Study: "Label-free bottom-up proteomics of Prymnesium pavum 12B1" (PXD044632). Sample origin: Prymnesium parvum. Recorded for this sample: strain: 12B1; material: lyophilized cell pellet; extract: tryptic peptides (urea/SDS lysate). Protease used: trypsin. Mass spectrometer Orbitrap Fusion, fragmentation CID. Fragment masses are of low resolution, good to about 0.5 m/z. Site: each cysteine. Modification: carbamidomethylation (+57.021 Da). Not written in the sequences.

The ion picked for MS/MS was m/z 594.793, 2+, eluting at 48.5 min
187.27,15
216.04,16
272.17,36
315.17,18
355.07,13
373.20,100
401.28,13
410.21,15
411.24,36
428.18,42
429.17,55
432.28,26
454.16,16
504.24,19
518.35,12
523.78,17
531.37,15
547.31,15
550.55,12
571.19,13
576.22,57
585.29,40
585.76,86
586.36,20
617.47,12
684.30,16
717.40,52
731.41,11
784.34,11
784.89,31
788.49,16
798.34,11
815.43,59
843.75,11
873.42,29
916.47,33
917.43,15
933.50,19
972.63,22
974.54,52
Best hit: AALSDEAVDAAR 0.90
PTMs: none | Molecular formula: C48H81N15O20 | Share of listed intensity explained: 17% | Cleavages seen: 5 of 11 | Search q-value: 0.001 | Protein: Myosin motor domain-containing protein (AB1Y20_011337, A0AB34INK7) | Position in protein: 231-242 | Residues whose order the peaks leave open: S4-D5, E6-A7, D9-R12
Assignments: 432.28 is y4 | 531.37 is y5 | 731.41 is y7 | 933.50 is y9 | 523.78 is y10(2+) | 315.17 is a4 | 585.76 is precursor-18(2+)